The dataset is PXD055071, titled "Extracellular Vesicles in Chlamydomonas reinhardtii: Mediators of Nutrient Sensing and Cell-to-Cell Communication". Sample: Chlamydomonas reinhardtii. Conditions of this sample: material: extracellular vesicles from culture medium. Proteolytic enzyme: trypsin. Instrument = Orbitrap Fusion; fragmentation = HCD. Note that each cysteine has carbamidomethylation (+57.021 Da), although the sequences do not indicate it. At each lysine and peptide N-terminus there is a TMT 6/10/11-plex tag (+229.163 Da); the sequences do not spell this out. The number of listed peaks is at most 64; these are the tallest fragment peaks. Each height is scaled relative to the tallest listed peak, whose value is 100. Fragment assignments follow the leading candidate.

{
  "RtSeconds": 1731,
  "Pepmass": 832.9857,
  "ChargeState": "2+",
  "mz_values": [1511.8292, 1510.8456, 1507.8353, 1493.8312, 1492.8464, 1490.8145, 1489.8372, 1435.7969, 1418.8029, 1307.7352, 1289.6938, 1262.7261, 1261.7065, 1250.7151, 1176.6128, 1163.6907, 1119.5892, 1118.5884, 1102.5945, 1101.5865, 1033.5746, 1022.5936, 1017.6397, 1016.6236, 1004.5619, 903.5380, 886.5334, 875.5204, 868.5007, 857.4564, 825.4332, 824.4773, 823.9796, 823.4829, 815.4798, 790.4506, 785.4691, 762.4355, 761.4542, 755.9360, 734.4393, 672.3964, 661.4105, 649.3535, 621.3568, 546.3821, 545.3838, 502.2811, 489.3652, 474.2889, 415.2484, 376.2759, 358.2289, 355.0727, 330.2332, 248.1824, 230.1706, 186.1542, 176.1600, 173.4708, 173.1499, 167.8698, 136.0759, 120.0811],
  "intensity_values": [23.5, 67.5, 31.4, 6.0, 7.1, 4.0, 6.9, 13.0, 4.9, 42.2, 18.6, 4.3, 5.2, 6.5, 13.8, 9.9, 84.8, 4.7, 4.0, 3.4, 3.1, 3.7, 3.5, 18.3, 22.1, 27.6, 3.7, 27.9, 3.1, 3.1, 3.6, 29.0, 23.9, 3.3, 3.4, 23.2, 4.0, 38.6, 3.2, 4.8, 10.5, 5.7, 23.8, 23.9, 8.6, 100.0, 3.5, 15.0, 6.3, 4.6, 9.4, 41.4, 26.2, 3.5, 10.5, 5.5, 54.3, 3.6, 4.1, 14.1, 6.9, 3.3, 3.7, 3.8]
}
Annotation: 376.28 -> y1 +K | 489.37 -> y2 +L | 546.38 -> y3 +G | 661.41 -> y4 +D | 790.45 -> y5 +E | 903.54 -> y6 +L | 1016.62 -> y7 +L | 1163.69 -> y8 +F | 1250.72 -> y9 +S | 1307.74 -> y10 +G | 358.23 -> b1 +Q | 415.25 -> b2 +G | 502.28 -> b3 +S | 649.35 -> b4 +F | 762.44 -> b5 +L | 875.52 -> b6 +L | 1004.56 -> b7 +E | 1119.59 -> b8 +D | 1176.61 -> b9 +G | 1289.69 -> b10 +L | 1101.59 -> b8-18 | 330.23 -> a1 | 474.29 -> a3 | 621.36 -> a4 | 734.44 -> a5 | 1261.71 -> a10 | 823.98 -> prec-18^2 | 824.48 -> prec-17^2 | 120.08 -> immonium F | 230.17 -> cleaved tag | 1102.59 -> b8-18+i
Ranked matches:
  QGSFLLEDGLK (confident)
Modified residues: only the fixed ones; Formula: C70[13C]8H127N15[15N]2O22; Mass error: +1.1 ppm; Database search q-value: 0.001; Source protein: DJ-1/PfpI domain-containing protein (CHLRE_10g428950v5, A0A2K3D9Q4); Organism: Chlamydomonas reinhardtii; Neutral mass: 1663.957 Da